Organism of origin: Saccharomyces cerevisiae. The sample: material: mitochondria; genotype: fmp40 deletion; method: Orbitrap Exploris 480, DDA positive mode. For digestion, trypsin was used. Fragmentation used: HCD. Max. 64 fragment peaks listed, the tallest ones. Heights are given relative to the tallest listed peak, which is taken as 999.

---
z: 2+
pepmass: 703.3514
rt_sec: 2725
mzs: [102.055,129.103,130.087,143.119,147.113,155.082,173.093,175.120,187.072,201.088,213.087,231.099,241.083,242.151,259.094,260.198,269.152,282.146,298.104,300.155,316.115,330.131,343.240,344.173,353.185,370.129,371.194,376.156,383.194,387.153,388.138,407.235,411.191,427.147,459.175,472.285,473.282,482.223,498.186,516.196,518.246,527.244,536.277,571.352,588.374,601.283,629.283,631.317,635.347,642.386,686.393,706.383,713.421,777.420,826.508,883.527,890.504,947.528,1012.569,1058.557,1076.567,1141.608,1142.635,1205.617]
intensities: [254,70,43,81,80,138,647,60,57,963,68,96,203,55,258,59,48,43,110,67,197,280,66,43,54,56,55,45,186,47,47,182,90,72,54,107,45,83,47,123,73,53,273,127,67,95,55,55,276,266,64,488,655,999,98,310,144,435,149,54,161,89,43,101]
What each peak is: y(1) at 147.113, y(2) at 260.198, y(3) at 407.235, y(4) at 536.277, y(5) at 635.347, y(6) at 706.383, y(7) at 777.420, y(8) at 890.504, y(9) at 947.528, y(10) at 1076.567, y(11) at 1205.617, b(2) at 201.088, b(3) at 330.131, b(4) at 459.175, b(5) at 516.196, b(6) at 629.283, y(1)-H2O at 129.103, y(1)-NH3 at 130.087, y(5)-CH4SO at 571.352, y(6)-CH4SO at 642.386, y(7)-CH4SO at 713.421, y(8)-CH4SO at 826.508, y(9)-CH4SO at 883.527, y(10)-CH4SO at 1012.569, y(10)-H2O at 1058.557, y(11)-CH4SO at 1141.608, b(5)-H2O at 498.186, a(2) at 173.093, a(6) at 601.283, int. EG at 187.072, int. EE-CO at 231.099, int. EE-H2O at 241.083, int. GIA at 242.151, int. EE at 259.094, int. EGI-H2O at 282.146, int. EEG-H2O at 298.104, int. EGI at 300.155, int. EEG at 316.115, int. EEE-H2O at 370.129, int. EGIA at 371.194, int. VEM(+15.99) at 376.156, int. EEE at 388.138, E immonium at 102.055
Candidates, best first: {"AEEEGIAAVEM(+15.99)LK": "almost certain"}
Modifications: oxidation on M11
Monoisotopic mass: 1404.6806 Da
Precursor mass error: +5.4 ppm
Bonds covered: 11 of 12
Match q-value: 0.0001
Source protein: Dihydrolipoyl dehydrogenase, mitochondrial (LPD1, P09624)
Taxon: Saccharomyces cerevisiae
Residues the ladder does not order: A1-E2